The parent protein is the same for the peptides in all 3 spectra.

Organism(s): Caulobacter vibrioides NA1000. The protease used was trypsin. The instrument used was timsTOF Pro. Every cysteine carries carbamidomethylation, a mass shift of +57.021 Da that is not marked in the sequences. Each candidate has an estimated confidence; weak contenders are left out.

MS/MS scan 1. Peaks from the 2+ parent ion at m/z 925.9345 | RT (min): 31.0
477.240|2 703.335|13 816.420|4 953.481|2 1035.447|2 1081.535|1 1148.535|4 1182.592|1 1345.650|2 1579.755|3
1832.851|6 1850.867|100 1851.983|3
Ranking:
1. GVDFSYTQHLPESSAGR, 99%
What each peak is:
477.240|2 [y5] 703.335|13 [y7] 816.420|4 [y8] 953.481|2 [y9] 1035.447|2 [b9] 1081.535|1 [y10] 1148.535|4 [b10] 1182.592|1 [y11] 1345.650|2 [y12] 1579.755|3 [y14]
1832.851|6 [?] 1850.867|100 [precursor] 1851.983|3 [?]

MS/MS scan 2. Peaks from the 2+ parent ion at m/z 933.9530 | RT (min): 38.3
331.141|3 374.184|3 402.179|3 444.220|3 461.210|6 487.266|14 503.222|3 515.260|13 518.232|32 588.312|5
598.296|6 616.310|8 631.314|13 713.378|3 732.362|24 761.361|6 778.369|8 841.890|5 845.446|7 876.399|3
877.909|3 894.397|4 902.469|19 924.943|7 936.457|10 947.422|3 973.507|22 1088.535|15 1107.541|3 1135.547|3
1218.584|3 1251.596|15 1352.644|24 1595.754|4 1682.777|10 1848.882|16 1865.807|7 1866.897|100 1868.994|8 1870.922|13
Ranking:
1. LASGWTYDAGLTIGGNDR, 99%
What each peak is:
331.141|3 [internal SGW] 374.184|3 [?] 402.179|3 [internal ASGW] 444.220|3 [?] 461.210|6 [y4] 487.266|14 [a5] 503.222|3 [?] 515.260|13 [b5] 518.232|32 [y5] 588.312|5 [a6]
598.296|6 [b6-H2O] 616.310|8 [b6] 631.314|13 [y6] 713.378|3 [?] 732.362|24 [y7] 761.361|6 [b7-H2O] 778.369|8 [?] 841.890|5 [y16(2+)] 845.446|7 [y8] 876.399|3 [b8-H2O]
877.909|3 [?] 894.397|4 [b8] 902.469|19 [y9] 924.943|7 [precursor-H2O(2+)] 936.457|10 [?] 947.422|3 [b9-H2O] 973.507|22 [y10] 1088.535|15 [y11] 1107.541|3 [a11] 1135.547|3 [b11]
1218.584|3 [b12-H2O] 1251.596|15 [y12] 1352.644|24 [y13] 1595.754|4 [y15] 1682.777|10 [y16] 1848.882|16 [?] 1865.807|7 [?] 1866.897|100 [precursor] 1868.994|8 [?] 1870.922|13 [?]

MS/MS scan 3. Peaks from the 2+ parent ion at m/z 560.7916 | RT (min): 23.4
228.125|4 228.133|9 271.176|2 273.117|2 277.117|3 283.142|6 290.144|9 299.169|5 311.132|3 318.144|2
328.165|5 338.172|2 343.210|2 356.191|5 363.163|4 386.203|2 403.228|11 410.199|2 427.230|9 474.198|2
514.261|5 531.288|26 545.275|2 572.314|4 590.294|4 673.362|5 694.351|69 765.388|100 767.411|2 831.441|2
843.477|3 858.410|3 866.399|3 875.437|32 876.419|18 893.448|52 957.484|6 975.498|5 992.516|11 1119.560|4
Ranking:
1. GAVQAYQIDR, 99%
What each peak is:
228.125|4 [?] 228.133|9 [b3] 271.176|2 [?] 273.117|2 [y2-NH3] 277.117|3 [?] 283.142|6 [?] 290.144|9 [y2] 299.169|5 [internal AVQ] 311.132|3 [?] 318.144|2 [?]
328.165|5 [?] 338.172|2 [?] 343.210|2 [?] 356.191|5 [b4] 363.163|4 [internal QAY] 386.203|2 [y3-NH3] 403.228|11 [y3] 410.199|2 [b5-NH3] 427.230|9 [b5] 474.198|2 [?]
514.261|5 [y4-NH3] 531.288|26 [y4] 545.275|2 [?] 572.314|4 [?] 590.294|4 [b6] 673.362|5 [?] 694.351|69 [y5] 765.388|100 [y6] 767.411|2 [?] 831.441|2 [b8]
843.477|3 [?] 858.410|3 [?] 866.399|3 [?] 875.437|32 [y7-H2O] 876.419|18 [y7-NH3] 893.448|52 [y7] 957.484|6 [?] 975.498|5 [y8-NH3] 992.516|11 [y8] 1119.560|4 [?]

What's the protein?
TonB-dependent receptor (CCNA_00615, A0A0H3C5V2).

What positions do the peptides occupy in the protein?
GAVQAYQIDR (96-105), LASGWTYDAGLTIGGNDR (448-465), GVDFSYTQHLPESSAGR (812-828).

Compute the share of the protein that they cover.
45 of 972 residues covered (5%).